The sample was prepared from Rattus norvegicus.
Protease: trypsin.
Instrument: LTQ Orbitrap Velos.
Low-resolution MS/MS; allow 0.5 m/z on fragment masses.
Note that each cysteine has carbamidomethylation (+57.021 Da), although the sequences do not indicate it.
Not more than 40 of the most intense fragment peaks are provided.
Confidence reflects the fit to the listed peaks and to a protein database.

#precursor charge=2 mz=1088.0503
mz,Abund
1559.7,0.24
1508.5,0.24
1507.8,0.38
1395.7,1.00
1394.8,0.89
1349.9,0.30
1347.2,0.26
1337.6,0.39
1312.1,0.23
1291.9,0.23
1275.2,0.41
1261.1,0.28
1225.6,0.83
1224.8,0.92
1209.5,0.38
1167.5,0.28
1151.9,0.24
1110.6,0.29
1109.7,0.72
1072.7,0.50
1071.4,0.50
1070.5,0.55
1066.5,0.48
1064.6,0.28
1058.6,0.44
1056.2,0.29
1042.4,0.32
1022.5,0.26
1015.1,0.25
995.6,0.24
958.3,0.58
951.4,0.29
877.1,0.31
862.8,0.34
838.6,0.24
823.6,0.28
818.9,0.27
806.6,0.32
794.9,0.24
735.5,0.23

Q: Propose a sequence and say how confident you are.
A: FLYDELGLDSTDAFEALKK (confidence 99%)

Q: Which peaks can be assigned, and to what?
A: y6 (735.5), y7 (806.6), y9 (1022.5), y10 (1109.7), y11 (1224.8), y12 (1337.6), y13 (1394.8), y14 (1507.8), y15²⁺ (818.9), y17²⁺ (958.3), b7 (838.6), b8 (951.4), b9 (1066.5), y10 M+1 (1110.6), y11 M+1 (1225.6)

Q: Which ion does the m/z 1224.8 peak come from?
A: Ion y11 is the peak at m/z 1224.8: the last 11 residues (DSTDAFEALKK), charge 1+.